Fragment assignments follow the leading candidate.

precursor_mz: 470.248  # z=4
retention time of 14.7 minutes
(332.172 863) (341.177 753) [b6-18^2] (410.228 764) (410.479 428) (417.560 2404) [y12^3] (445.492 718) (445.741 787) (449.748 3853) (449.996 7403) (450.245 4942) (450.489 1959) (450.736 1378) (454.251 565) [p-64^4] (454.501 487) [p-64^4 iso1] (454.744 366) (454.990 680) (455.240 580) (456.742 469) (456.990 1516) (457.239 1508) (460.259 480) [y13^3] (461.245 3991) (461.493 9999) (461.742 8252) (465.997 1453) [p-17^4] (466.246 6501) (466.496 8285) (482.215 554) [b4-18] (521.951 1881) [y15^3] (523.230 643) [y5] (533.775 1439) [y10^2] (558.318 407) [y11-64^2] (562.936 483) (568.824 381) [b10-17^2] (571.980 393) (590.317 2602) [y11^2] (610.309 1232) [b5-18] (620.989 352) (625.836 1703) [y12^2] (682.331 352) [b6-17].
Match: QWGQKAIGRKTTGSGRM[+15.9949] [90%]
Modified residues: oxidation on M17
Calculated monoisotopic mass: 1876.9690 Da
Share of listed intensity explained: 21%
Backbone bonds with an ion: 6 of 16
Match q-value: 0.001
Source protein: Ribosomal protein L37 (CHLRE_10g430400v5, A8IBG1)
Species: Chlamydomonas reinhardtii
Specificity: one end was not made by the enzyme
Order not shown by the fragments: Q1-W2, G3-Q4, G8-T12, G13-M17

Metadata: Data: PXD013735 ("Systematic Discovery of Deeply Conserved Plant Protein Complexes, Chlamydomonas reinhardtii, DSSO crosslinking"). Derived from Chlamydomonas reinhardtii. The sample: run type: fraction series; strain: UTEX 90; material: whole-cell native extract; treatment: DSSO crosslinking (0.5 mM, 1 hour); extract: size exclusion chromatography fraction of native extract; fraction: SEC fraction 6. The digestion used chymotrypsin. MS/MS on Orbitrap Fusion Lumos, fragmentation by CID.